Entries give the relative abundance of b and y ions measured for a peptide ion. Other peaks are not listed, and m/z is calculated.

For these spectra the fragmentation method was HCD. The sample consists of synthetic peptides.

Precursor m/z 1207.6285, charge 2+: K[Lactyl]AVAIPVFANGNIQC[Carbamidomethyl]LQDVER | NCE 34
175.119	32	y1+
272.160	50	b2+
304.162	8	y2+
371.229	100	b3+
403.230	20	y3+
442.266	52	b4+

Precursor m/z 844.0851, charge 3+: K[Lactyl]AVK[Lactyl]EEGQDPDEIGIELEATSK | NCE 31
147.113	80	y1+
234.145	40	y2+
286.176	12	b4++
335.193	45	y3+
371.229	62	b3+
406.230	30	y4+
415.219	33	b6++
443.729	2	b7++
474.256	1	y9++
530.798	4	y10++
535.272	18	y5+
565.272	29	b9++
648.356	44	y6+
700.388	43	b5+
701.359	35	y13++
758.872	4	y14++
777.399	53	y7+
820.886	8	b14++
829.430	54	b6+
886.452	1	b7+
890.483	24	y8+
947.504	100	y9+
1014.510	18	b8+
1060.589	13	y10+
1063.013	1	b18++
1098.531	5	b19++
1129.537	24	b9+
1165.566	5	y21++
1189.631	14	y11+
1341.617	5	b11+
1401.711	17	y13+
1470.659	11	b12+
1753.849	5	b15+

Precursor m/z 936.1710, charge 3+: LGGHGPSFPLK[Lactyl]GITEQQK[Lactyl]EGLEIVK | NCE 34
147.113	43	y1+
171.113	12	b2+
228.134	6	b3+
246.181	38	y2+
359.265	25	y3+
365.193	13	b4+
422.215	27	b5+
425.714	15	b9++
488.308	34	y4+
558.319	4	y9++
582.314	14	b11++
601.392	6	y5+
606.299	13	b7+
610.825	20	b12++
658.413	55	y6+
717.891	6	b14++
753.368	100	b8+
787.456	50	y7+
850.421	11	b9+
963.505	58	b10+
987.572	54	y8+
1115.631	19	y9+
1163.621	41	b11+
1220.642	49	b12+
1221.660	40	y21++
1243.689	27	y10+
1333.726	28	b13+
1372.732	27	y11+
1434.774	5	b14+
1473.780	44	y12+
1563.817	5	b15+
1586.864	7	y13+
1643.885	17	y14+
1691.875	5	b16+

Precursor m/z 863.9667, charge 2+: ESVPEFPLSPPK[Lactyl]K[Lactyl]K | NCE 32
147.113	19	y1+
217.082	26	b2+
316.150	7	b3+
347.229	7	y2+
413.203	8	b4+
519.813	6	y8++
547.345	2	y3+
593.348	19	y9++
644.398	11	y4+
689.314	2	b6+
706.395	6	y11++
741.451	100	y5+
786.367	1	b7+
828.483	23	y6+
941.567	5	y7+
1038.619	56	y8+
1185.688	13	y9+
1314.730	1	y10+
1411.783	2	y11+

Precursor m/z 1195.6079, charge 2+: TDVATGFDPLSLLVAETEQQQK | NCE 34
147.113	11	y1+
217.082	45	b2+
275.171	14	y2+
316.150	72	b3+
387.187	16	b4+
403.230	14	y3+
531.289	21	y4+
660.331	16	y5+
761.379	65	y6+
807.352	14	b8+
890.421	34	y7+
961.458	100	y8+
1060.527	50	y9+
1173.611	42	y10+
1286.695	31	y11+
1373.727	41	y12+
1583.864	58	y14+
1698.891	22	y15+

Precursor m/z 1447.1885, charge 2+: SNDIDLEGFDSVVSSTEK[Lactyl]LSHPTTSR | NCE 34
175.119	12	y1+
202.082	10	b2+
262.151	3	y2+
317.109	44	b3+
363.199	7	y3+
430.193	6	b4+
464.246	3	y4+
545.220	20	b5+
561.299	100	y5+
658.304	7	b6+
698.358	29	y6+
785.390	32	y7+
787.347	3	b7+
844.368	4	b8+
898.474	17	y8+
1054.019	3	y19++
1098.590	11	y9+
1175.082	3	y21++
1227.633	7	y10+
1328.680	9	y11+
1415.713	14	y12+
1502.745	35	y13+
1601.813	21	y14+
1700.881	4	y15+
1787.913	8	y16+
1902.940	7	y17+